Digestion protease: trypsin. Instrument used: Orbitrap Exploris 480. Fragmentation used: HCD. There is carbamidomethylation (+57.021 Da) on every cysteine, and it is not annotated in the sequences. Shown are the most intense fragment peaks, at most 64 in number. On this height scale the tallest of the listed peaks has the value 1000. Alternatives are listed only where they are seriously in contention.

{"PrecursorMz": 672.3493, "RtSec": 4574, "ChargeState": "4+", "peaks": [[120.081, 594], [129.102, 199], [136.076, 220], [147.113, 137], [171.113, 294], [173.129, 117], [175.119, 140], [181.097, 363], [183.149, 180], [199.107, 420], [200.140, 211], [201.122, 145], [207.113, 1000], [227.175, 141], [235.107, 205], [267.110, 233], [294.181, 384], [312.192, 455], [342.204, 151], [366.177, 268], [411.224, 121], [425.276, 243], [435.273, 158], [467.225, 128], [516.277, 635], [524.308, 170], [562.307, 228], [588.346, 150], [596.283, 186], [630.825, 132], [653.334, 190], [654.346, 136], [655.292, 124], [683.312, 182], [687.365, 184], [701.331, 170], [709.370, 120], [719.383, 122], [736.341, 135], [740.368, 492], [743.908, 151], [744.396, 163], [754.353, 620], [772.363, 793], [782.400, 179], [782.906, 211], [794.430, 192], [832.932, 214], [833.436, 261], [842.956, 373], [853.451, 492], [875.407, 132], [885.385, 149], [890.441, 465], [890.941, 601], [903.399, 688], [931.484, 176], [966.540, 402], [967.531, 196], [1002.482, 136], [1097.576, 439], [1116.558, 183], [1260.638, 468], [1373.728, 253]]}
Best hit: EHVTFSAMVPTILYMILSHPNASK
P(correct): 99%
Modifications: none
Cleavages seen: 18 of 23
Order not shown by the fragments: E1-H2, F5-S6, P20-S23
What each peak is: int FS-CO at 207.11 | b7 at 772.36 | b8 at 903.40 | y5 at 516.28 | b7-H2O at 754.35 | imm(F) at 120.08 | y7 at 740.37 | y8 at 853.45 | y11 at 1260.64 | int PTI at 312.19 | y10 at 1097.58 | int PT at 199.11 | y9 at 966.54 | int PTI-H2O at 294.18 | y15 2+ at 842.96 | int PT-H2O at 181.10 | int PT-CO at 171.11 | b3 at 366.18 | y12 at 1373.73 | int PTIL at 425.28 | b2 at 267.11 | y15 3+ at 562.31 | imm(Y) at 136.08 | int FS at 235.11 | y1-H2O at 129.10 | y14 2+ at 794.43 | y6 at 653.33 | b5-H2O at 596.28 | y12 2+ at 687.37 | b6-H2O at 683.31 | b6 at 701.33 | y13 2+ at 743.91 | b8-H2O at 885.39 | int VT at 201.12 | int IL at 227.18 | y1 at 147.11 | b9 at 1002.48 | y11 2+ at 630.83 | a8 at 875.41 | b4 at 467.23 | int PTILYM at 719.38 | int VT-CO at 173.13